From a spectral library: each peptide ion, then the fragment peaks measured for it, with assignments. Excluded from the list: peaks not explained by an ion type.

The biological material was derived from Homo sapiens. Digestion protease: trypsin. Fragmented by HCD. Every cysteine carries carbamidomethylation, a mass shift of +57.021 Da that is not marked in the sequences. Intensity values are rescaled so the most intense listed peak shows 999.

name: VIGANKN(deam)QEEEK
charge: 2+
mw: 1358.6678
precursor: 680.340
ms2:
  129.102: 540  # y(1)-H2O
  130.087: 174  # y(1)-NH3
  147.112: 386  # y(1)
  185.165: 999  # a(2)
  213.159: 269  # b(2)
  258.145: 268  # y(2)-H2O
  270.183: 148  # b(3)
  276.155: 318  # y(2)
  387.187: 226  # y(3)-H2O
  405.201: 179  # y(3)
  574.264: 591  # y(10)++
  630.806: 378  # y(11)++
  662.300: 68  # y(5)
  698.391: 58  # b(7)
  777.326: 132  # y(6)
  905.427: 66  # y(7)
  1019.467: 175  # y(8)
  1084.533: 109  # b(10)
  1090.506: 39  # y(9)
  1147.526: 571  # y(10)
Certainty: 98%

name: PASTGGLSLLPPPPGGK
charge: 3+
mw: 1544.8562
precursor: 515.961
ms2:
  129.103: 40  # y(1)-H2O
  141.103: 29  # a(2)
  167.118: 38  # int(PP-CO)
  169.098: 38  # b(2)
  173.129: 20  # int(LS-CO)
  183.113: 27  # int(LS-H2O)
  186.124: 41  # y(2)-H2O
  195.114: 75  # int(PP)
  201.124: 21  # int(LS)
  228.135: 49  # y(5)++
  238.119: 26  # b(3)-H2O
  252.135: 24  # int(PPG)
  256.129: 47  # b(3)
  261.156: 47  # y(3)
  276.662: 161  # y(6)++
  309.156: 33  # int(PPGG)
  325.188: 456  # y(7)++
  340.201: 47  # y(4)-H2O
  357.178: 24  # b(4)
  358.210: 223  # y(4)
  453.211: 52  # b(6)-H2O
  455.263: 760  # y(5)
  471.222: 67  # b(6)
  503.261: 37  # int(PPPPGG)
  552.316: 480  # y(6)
  556.310: 30  # a(7)
  566.296: 36  # b(7)-H2O
  584.305: 52  # b(7)
  643.347: 21  # a(8)
  649.369: 999  # y(7)
  653.326: 354  # b(8)-H2O
  671.339: 99  # b(8)
  756.427: 42  # a(9)
  766.414: 62  # b(9)-H2O
  784.418: 48  # b(9)
Certainty: 99%

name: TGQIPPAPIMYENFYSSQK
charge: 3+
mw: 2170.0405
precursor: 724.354
ms2:
  159.076: 176  # b(2)
  183.149: 216  # int(IP-CO)
  195.112: 98  # int(PP)
  211.144: 221  # int(IP)
  216.098: 84  # int(SQ)
  217.136: 207  # int(IM-CO)
  245.130: 92  # int(IM)
  258.145: 89  # y(2)-NH3
  259.141: 72  # a(3)
  266.149: 329  # int(PPA)
  275.170: 73  # y(2)
  287.135: 999  # b(3)
  342.184: 88  # int(PIM)
  362.204: 218  # y(3)
  372.223: 179  # a(4)
  400.217: 268  # b(4)
  449.237: 322  # y(4)
  476.287: 303  # int(PPAPI)
  607.326: 216  # int(PPAPIM)
  612.298: 251  # y(5)
  637.365: 84  # a(7)
  647.355: 72  # b(7)-H2O
  665.363: 429  # b(7)
  753.853: 73  # y(12)++
  759.364: 140  # y(6)
  873.413: 307  # y(7)
  875.496: 103  # b(9)
  877.914: 88  # y(15)-NH3++
  886.420: 584  # y(15)++
  1002.443: 238  # y(8)
  1006.530: 102  # b(10)
  1165.510: 362  # y(9)
  1296.559: 241  # y(10)
  1506.696: 118  # y(12)
Certainty: 99%